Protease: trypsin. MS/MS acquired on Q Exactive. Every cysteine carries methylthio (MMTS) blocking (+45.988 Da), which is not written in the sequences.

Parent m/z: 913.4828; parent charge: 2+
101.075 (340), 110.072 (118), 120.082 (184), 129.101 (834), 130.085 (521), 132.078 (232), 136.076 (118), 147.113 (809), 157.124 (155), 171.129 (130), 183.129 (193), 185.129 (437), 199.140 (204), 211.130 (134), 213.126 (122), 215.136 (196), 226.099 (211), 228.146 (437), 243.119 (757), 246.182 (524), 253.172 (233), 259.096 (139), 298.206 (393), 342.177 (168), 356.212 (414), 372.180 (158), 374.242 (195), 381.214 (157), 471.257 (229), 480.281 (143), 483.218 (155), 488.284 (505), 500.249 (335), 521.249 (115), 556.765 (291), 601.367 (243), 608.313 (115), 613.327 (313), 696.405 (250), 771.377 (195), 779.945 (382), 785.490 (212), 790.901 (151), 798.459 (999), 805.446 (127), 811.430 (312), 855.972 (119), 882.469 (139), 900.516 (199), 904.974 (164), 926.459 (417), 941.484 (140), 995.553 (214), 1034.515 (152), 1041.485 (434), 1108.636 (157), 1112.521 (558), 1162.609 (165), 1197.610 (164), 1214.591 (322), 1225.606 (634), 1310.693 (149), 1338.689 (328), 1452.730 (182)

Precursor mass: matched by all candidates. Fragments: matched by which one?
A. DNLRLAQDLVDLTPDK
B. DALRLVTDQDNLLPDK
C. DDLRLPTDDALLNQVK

Answer: C (DDLRLPTDDALLNQVK). Count of matched b and y ions: 5 for A, 2 for B and 21 for C.

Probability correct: 0.99
Marked peaks:
798.459,y14++
129.101,y1-H2O
147.113,y1
1225.606,b11
1112.521,b10
246.182,y2
130.085,y1-NH3
488.284,y4
185.129,int(AL)
1041.485,b9
926.459,b8
500.249,b4
1338.689,b12
613.327,b5
811.430,b7
556.765,b10++
601.367,y5
471.257,y4-NH3
785.490,y7
900.516,y8
374.242,y3
1452.730,b13
342.177,int(NQV)
1197.610,a11
904.974,parent-NH3++
483.218,b4-NH3
790.901,b14++
1310.693,a12
855.972,y15++
521.249,b9++